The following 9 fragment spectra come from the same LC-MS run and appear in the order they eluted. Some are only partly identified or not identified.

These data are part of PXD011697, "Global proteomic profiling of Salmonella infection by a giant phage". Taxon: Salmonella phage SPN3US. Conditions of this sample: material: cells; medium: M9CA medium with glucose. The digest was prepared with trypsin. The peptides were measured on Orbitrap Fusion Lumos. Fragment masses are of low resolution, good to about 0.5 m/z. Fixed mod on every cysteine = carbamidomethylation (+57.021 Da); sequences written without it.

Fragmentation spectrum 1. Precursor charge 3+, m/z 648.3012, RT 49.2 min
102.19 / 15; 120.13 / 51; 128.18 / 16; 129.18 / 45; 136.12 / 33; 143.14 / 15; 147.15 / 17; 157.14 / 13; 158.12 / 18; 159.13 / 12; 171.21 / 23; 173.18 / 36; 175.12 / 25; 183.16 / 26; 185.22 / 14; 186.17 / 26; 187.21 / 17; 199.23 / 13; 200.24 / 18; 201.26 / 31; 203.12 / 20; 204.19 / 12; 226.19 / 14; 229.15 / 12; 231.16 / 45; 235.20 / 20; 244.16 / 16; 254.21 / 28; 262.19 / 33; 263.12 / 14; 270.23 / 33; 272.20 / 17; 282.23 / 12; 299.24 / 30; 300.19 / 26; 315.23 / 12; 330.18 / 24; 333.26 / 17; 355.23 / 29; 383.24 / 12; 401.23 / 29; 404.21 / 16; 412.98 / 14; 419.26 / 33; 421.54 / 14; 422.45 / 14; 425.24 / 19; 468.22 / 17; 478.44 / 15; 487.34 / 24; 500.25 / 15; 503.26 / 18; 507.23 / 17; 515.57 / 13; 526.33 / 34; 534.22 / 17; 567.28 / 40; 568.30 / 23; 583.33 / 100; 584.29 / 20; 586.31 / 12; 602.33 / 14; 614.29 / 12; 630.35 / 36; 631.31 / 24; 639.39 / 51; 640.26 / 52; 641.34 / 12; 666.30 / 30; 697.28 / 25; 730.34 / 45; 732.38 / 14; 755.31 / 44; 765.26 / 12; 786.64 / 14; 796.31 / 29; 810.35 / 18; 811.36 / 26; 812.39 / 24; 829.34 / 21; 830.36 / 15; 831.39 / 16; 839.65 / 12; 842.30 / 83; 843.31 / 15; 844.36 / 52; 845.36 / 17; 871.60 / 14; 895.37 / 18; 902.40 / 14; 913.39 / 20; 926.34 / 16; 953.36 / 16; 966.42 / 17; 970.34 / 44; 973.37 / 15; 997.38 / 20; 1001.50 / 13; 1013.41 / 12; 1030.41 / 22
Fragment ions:
- Y immonium, 136.12
- y1-H2O, 157.14
- y1, 175.12
- b5-H2O, 583.33
- b5-H2O M+1, 584.29
- b11^2, 697.28
- b12^2, 755.31
- b13^2, 811.36
- b7, 842.30
Proposed peptides:
1. EQLTEQLDCYLDLM[+15.9949]R (prob. 50%)
2. SDPTVDPLTGAELGCGEPK (prob. 10%)
More than one peptide fits the precursor and some of the fragments.
Observed mass: 1941.882 Da

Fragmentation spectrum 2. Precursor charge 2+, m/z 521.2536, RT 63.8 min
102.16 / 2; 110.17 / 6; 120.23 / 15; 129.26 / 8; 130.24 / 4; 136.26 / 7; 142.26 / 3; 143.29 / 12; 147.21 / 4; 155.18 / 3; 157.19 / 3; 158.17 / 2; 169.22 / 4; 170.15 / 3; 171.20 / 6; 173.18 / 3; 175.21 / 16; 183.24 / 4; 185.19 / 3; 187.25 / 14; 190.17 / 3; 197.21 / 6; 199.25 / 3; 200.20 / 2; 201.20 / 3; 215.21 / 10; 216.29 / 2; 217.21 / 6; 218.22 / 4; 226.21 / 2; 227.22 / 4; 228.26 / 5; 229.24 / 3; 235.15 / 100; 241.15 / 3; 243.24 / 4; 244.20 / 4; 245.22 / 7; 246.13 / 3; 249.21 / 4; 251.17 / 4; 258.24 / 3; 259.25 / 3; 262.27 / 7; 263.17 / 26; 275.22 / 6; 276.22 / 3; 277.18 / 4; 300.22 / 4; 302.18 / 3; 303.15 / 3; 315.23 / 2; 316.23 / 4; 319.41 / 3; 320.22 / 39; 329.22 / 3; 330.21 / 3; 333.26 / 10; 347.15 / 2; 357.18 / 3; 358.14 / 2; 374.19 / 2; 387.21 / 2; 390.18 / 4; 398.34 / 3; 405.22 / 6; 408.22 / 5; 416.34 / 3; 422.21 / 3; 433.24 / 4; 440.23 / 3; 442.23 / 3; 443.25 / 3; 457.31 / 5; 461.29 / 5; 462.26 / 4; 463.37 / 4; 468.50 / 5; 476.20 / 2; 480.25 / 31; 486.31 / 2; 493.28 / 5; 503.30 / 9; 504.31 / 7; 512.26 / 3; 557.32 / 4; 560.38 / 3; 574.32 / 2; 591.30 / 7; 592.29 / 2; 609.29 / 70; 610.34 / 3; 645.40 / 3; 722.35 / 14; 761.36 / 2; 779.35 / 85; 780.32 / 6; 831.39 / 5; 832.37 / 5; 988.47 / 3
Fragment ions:
- F immonium, 120.23
- y1, 175.21
- a2, 235.15
- y2, 262.27
- b2, 263.17
- b3-H2O, 302.18
- y3-H2O, 315.23
- b3, 320.22
- y3, 333.26
- b4, 433.24
- y4, 480.25
- y5-H2O, 591.30
- y5, 609.29
- y5 M+1, 610.34
- y6, 722.35
- y7, 779.35
Proposed peptides:
1. DFGIEFASR (prob. 99%)
Mods: none; Calculated monoisotopic mass: 1040.4927 Da; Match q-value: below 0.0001; Observed mass: 1040.493 Da

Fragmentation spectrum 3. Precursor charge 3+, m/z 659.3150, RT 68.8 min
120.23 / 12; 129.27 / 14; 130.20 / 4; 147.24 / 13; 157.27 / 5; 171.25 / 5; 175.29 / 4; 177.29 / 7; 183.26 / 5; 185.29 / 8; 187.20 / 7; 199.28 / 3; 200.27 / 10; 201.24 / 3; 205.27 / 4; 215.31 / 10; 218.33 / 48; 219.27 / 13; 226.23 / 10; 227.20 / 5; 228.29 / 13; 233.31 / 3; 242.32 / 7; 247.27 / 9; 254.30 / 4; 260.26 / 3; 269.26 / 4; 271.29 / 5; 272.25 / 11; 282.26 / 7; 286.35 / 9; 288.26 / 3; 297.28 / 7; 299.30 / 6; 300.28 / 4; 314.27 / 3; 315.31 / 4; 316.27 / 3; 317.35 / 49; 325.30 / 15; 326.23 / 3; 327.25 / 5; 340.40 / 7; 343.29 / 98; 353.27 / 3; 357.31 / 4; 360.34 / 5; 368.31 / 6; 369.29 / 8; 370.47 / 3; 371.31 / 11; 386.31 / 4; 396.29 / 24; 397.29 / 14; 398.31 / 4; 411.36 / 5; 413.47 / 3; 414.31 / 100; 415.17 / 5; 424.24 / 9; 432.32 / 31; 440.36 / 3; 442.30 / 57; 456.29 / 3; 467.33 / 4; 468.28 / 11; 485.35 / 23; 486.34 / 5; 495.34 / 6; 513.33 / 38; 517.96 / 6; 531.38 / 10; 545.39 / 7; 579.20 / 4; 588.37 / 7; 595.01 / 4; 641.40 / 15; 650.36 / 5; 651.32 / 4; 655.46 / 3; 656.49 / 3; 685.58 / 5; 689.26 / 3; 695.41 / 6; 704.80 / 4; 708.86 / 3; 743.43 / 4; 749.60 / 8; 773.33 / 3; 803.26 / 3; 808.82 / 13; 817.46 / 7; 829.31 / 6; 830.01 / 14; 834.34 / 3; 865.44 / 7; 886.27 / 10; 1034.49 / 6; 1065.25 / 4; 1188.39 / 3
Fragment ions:
- F immonium, 120.23
- y1, 147.24
- y2-H2O, 228.29
- b2, 247.27
- b8-H2O^2, 414.31
- y4-NH3, 442.30
- y5, 588.37
- y10^2, 595.01
- y12^2, 708.86
- y13^2, 773.33
- y14^2 or b14^2, 808.82
- y7, 834.34
- y15^2, 865.44
- y10, 1188.39
Proposed peptides:
1. VFIAEDLGCHMDEVNVK (prob. 99%)
Mods: only the fixed ones; Calculated monoisotopic mass: 1974.9179 Da; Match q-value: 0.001; Observed mass: 1974.923 Da

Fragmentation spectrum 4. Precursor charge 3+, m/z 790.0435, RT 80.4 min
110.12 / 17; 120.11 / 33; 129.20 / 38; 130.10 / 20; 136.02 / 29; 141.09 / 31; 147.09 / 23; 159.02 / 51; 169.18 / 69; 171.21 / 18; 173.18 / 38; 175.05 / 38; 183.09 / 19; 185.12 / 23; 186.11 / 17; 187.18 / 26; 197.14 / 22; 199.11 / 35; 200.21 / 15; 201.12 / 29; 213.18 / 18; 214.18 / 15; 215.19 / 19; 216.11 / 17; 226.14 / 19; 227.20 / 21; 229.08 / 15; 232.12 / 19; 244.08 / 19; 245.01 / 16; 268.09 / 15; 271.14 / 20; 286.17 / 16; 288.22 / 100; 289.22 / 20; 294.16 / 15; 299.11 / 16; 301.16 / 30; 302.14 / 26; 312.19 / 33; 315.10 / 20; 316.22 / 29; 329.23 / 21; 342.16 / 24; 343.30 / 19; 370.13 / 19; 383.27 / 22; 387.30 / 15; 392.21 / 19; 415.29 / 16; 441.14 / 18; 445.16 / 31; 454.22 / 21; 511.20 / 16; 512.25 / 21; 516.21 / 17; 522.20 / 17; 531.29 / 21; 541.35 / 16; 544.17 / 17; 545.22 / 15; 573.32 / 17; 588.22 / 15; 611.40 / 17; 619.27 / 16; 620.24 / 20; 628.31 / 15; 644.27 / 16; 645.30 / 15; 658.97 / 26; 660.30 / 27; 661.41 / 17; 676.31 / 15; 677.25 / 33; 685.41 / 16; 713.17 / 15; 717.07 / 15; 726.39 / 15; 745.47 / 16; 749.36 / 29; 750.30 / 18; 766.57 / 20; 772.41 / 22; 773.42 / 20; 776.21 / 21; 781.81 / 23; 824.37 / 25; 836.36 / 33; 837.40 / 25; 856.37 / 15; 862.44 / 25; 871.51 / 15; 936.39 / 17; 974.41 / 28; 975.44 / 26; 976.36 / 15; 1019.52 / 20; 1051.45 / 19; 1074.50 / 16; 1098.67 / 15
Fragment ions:
- F immonium, 120.11
- a2, 141.09
- b2, 169.18
- y1, 175.05
- b3, 268.09
- y2, 288.22
- b4, 383.27
- b5, 512.25
- y4, 531.29
- y5 or y11^2, 660.30
- y8, 974.41
Proposed peptides:
1. APVDEFFENVM[+15.9949]VNAEEKDIR (prob. 99%)
Mods: oxidation on M11; Calculated monoisotopic mass: 2367.1053 Da; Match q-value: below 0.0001; Observed mass: 2367.109 Da

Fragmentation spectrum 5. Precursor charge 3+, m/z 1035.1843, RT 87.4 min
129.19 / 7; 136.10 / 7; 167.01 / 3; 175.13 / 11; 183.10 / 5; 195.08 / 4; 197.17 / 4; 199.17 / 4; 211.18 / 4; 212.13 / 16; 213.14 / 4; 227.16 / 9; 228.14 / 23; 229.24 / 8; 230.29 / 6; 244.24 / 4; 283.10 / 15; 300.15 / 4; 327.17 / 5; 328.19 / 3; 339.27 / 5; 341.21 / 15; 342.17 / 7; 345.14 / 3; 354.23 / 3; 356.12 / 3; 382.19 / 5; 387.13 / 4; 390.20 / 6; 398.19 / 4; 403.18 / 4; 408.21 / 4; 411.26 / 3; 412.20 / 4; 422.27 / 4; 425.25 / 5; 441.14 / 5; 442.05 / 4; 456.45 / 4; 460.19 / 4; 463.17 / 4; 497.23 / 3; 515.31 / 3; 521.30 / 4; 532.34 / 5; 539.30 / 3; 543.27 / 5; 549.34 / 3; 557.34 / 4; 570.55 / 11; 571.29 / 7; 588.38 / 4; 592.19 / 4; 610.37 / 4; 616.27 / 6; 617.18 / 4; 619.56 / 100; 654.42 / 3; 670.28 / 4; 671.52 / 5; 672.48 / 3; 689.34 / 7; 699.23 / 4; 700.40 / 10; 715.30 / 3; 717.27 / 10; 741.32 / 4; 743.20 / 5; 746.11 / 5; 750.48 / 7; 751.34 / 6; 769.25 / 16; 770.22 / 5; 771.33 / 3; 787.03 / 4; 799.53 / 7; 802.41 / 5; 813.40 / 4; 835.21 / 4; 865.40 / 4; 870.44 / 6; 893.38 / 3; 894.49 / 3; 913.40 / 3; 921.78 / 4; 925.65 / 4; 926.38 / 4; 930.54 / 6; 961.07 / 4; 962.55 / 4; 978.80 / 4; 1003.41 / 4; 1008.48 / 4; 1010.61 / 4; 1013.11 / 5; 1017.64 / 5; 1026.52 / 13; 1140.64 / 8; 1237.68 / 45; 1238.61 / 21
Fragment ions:
- Y immonium, 136.10
- y1, 175.13
- b2-H2O, 212.13
- b3-H2O, 327.17
- b3, 345.14
- y3, 425.25
- b4, 460.19
- y4, 588.38
- b6, 616.27
- y10^2, 619.56
- y5, 689.34
- b7-NH3, 700.40
- b7, 717.27
- y6, 802.41
- b9-NH3, 926.38
- y7, 930.54
- y8-NH3, 1026.52
- y9, 1140.64
- y10, 1237.68
- y10 M+1, 1238.61
Proposed peptides:
1. TKDDGVTPEYTYDPNAVPPLQITYLHR (prob. 99%)
Mods: none; Calculated monoisotopic mass: 3102.5298 Da; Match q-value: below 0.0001; Protein match: Putative virion structural protein 2 (SPN3US_0048, G5DEE1); Observed mass: 3102.531 Da

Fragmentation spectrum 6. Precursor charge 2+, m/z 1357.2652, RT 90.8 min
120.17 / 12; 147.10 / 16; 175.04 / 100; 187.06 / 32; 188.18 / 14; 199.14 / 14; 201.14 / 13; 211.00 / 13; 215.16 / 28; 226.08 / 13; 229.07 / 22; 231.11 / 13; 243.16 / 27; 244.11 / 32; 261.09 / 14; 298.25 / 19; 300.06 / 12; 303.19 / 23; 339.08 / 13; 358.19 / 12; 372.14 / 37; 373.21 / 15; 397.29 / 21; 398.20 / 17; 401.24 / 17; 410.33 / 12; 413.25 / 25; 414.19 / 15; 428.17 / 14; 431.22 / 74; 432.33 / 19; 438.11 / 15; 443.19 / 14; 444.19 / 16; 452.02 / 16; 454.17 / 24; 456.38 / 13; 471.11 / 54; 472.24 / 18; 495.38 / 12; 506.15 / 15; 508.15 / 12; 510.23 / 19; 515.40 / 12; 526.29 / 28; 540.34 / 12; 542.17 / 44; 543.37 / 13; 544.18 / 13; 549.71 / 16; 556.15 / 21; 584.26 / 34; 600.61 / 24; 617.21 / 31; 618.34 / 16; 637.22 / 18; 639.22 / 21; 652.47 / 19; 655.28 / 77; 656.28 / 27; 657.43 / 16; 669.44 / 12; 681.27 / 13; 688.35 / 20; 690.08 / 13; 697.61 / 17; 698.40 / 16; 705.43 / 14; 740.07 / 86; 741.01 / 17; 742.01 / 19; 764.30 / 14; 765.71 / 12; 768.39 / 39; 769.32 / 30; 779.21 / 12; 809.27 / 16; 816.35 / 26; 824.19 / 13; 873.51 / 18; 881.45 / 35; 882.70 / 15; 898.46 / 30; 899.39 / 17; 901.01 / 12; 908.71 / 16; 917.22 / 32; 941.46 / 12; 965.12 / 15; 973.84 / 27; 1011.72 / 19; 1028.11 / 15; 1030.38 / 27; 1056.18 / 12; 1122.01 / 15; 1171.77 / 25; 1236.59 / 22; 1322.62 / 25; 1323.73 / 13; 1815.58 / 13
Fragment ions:
- y1, 175.04
- a2, 215.16
- b2, 243.16
- y2, 303.19
- b3, 372.14
- y3-H2O, 413.25
- y3, 431.22
- y3 M+1, 432.33
- a4, 443.19
- b4, 471.11
- b4 M+1, 472.24
- y4-H2O, 542.17
- y4-H2O M+1, 543.37
- b5, 584.26
- y5, 617.21
- y5 M+1, 618.34
- b6-H2O, 637.22
- b6, 655.28
- b6 M+1, 656.28
- y6, 688.35
- y13^2, 740.07
- b7, 768.39
- b8, 881.45
- y8, 898.46
- y8 M+1, 899.39
- y17^2, 917.22
- y22^2, 1171.77
- y12, 1322.62
- y12 M+1, 1323.73
Proposed peptides:
1. LEEVIALLPGAERPTILPLAGEQQR (prob. 99%)
Mods: none; Calculated monoisotopic mass: 2712.5174 Da; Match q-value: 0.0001; Observed mass: 2712.516 Da

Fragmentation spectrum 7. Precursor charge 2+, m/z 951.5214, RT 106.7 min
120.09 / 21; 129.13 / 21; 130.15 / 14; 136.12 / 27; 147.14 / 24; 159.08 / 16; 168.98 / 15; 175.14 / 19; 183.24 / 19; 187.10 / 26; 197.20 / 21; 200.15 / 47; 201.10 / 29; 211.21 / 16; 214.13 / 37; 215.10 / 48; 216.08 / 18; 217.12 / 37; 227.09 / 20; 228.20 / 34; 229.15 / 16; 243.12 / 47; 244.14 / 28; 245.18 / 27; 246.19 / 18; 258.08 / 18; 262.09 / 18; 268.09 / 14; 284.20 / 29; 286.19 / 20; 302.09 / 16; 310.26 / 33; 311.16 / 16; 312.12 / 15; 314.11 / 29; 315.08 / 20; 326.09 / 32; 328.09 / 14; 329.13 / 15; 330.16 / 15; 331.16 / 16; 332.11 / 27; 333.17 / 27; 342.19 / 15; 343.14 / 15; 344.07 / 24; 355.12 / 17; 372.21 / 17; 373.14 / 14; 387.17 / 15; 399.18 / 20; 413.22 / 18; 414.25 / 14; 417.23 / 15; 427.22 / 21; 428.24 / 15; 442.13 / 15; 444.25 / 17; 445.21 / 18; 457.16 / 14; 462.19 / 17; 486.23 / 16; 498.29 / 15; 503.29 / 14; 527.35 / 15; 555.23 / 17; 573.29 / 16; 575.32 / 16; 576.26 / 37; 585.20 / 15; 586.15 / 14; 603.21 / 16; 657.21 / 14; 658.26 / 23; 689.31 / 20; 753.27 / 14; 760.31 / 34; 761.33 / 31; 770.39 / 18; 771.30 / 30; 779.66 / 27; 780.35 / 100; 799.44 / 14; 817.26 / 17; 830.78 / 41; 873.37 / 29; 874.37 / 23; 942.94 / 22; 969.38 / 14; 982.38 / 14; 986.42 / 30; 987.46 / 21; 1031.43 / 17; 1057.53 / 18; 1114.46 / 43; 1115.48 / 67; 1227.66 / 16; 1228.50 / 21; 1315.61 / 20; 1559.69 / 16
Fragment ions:
- F immonium, 120.09
- Y immonium, 136.12
- y1, 147.14
- a2, 215.10
- b2, 243.12
- y2, 284.20
- b3-H2O, 326.09
- b3, 344.07
- y3, 413.22
- y4, 576.26
- b6-H2O, 657.21
- y5, 689.31
- y6, 760.31
- b7-H2O, 770.39
- y14^2, 780.35
- y15^2, 830.78
- y7, 873.37
- y8, 986.42
- y8 M+1, 987.46
- y9, 1057.53
- y10, 1114.46
- y11, 1227.66
Proposed peptides:
1. EITPFSLGALIALYEHK (prob. 99%)
Mods: none; Calculated monoisotopic mass: 1901.0299 Da; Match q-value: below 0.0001; Observed mass: 1901.028 Da

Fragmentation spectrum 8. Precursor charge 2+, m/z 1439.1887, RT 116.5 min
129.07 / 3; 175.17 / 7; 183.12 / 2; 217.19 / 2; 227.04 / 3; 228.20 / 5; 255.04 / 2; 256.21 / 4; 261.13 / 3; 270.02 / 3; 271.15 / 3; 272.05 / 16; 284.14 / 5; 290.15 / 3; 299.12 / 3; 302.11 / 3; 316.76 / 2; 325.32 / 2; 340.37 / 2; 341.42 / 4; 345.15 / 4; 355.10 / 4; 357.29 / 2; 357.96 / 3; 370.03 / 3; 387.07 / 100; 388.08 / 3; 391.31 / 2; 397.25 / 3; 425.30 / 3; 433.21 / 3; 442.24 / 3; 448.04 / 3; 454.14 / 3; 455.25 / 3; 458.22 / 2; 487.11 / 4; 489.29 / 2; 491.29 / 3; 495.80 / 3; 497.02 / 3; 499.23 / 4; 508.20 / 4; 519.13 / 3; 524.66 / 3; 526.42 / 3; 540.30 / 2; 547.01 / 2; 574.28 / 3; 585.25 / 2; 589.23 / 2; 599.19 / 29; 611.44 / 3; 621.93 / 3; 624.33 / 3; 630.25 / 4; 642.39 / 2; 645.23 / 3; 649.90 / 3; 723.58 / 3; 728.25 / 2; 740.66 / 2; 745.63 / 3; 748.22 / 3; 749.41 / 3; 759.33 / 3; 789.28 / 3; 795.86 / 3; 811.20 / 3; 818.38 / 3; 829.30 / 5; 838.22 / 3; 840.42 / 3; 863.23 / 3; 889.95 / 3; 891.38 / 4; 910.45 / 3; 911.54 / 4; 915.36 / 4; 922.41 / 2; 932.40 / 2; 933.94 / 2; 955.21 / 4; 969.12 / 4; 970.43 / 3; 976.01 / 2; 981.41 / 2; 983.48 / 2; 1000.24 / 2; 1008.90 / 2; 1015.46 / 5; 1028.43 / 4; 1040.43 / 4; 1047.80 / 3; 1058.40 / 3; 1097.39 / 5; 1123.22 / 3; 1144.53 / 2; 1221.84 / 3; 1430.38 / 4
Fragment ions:
- a1, 129.07
- y1, 175.17
- b2-NH3, 255.04
- b2, 272.05
- y3, 345.15
- b3-NH3, 370.03
- b3, 387.07
- b3 M+1, 388.08
- b5, 599.19
- b7-NH3, 915.36
- b7, 932.40
- y10, 1015.46
- y11, 1144.53
Proposed peptides:
1. RDDPDFWQSVTGSIEEGETALQAAVR (prob. 90%)
Mods: none; Calculated monoisotopic mass: 2876.3577 Da; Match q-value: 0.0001; Observed mass: 2876.363 Da

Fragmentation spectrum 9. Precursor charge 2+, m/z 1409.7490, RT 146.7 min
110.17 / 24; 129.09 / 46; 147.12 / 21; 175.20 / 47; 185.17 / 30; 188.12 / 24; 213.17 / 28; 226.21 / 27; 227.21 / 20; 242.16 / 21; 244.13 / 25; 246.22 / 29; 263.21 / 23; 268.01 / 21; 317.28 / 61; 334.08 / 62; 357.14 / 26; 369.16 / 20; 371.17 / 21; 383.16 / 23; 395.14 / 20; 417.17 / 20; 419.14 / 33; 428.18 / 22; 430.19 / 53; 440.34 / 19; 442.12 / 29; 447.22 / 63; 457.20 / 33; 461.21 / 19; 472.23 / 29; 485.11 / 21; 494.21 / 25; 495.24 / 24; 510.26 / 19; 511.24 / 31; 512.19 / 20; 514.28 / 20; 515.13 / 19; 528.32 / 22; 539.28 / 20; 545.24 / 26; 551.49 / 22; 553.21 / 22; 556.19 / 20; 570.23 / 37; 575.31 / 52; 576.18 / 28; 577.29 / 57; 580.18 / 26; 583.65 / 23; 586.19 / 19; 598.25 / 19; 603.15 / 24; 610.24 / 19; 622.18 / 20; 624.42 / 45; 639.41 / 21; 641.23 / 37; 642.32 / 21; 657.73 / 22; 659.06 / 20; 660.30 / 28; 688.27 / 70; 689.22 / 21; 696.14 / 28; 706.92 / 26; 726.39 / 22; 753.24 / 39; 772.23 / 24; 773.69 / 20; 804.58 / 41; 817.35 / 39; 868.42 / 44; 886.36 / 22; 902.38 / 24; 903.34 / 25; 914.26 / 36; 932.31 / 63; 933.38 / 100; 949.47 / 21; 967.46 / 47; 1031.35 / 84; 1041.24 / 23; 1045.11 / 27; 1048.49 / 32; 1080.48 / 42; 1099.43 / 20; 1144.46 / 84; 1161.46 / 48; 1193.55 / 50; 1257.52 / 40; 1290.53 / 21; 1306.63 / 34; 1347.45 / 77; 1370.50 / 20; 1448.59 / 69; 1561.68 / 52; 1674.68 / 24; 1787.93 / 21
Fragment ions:
- b2, 242.16
- b3, 357.14
- y4, 430.19
- b5, 575.31
- y5, 577.29
- a6, 660.30
- b6, 688.27
- b6 M+1, 689.22
- b7, 817.35
- b8-H2O, 914.26
- b8, 932.31
- y8, 933.38
- b9, 1031.35
- y9, 1048.49
- b10, 1144.46
- y10, 1161.46
- b11, 1257.52
- y11, 1290.53
- y12, 1347.45
- b12, 1370.50
- y13, 1448.59
- y14, 1561.68
- y15, 1674.68
- y16, 1787.93
Proposed peptides:
1. LKDM[+15.9949]ALEDVLIITGELDENLFLAAR (prob. 99%)
Mods: oxidation on M4; Calculated monoisotopic mass: 2817.4834 Da; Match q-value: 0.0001; Observed mass: 2817.483 Da